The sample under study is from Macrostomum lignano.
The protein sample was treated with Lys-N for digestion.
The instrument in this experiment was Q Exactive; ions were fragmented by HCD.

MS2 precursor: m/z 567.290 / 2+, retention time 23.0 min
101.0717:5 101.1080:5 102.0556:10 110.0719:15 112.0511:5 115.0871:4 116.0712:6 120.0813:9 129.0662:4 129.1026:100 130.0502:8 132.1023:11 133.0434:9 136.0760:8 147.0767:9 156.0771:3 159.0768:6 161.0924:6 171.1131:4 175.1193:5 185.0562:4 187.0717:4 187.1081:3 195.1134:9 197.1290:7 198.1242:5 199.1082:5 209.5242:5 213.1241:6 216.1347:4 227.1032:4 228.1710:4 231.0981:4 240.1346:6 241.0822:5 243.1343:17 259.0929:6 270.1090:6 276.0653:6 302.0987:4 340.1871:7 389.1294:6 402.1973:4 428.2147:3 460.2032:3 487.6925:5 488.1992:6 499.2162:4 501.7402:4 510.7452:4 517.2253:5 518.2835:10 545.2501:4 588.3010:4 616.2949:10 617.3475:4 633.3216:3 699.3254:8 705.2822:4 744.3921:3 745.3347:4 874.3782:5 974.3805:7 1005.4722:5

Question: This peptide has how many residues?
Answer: It has 10 residues.

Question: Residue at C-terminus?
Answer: L/I, leucine or isoleucine.

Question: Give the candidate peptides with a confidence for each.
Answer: {"KSADDVKEEL": "very strong"}

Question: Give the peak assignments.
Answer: 132.10 y(1) | 518.28 y(4) | 617.35 y(5) | 1005.47 y(9) | 216.13 b(2) | 402.20 b(4) | 517.23 b(5) | 616.29 b(6) | 744.39 b(7) | 501.74 b(9)^2 | 243.13 y(2)-18 | 198.12 b(2)-18 | 199.11 b(2)-17 | 499.22 b(5)-18 | 428.21 b(8)-18^2 | 101.11 a(1) | 588.30 a(6) | 302.10 ADD internal | 389.13 SADD internal | 102.06 Imm-E

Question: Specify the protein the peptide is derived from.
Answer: HATPase_c domain-containing protein (A0A1I8IB98), residues 782 to 791 (other genes whose proteins hold it: 2).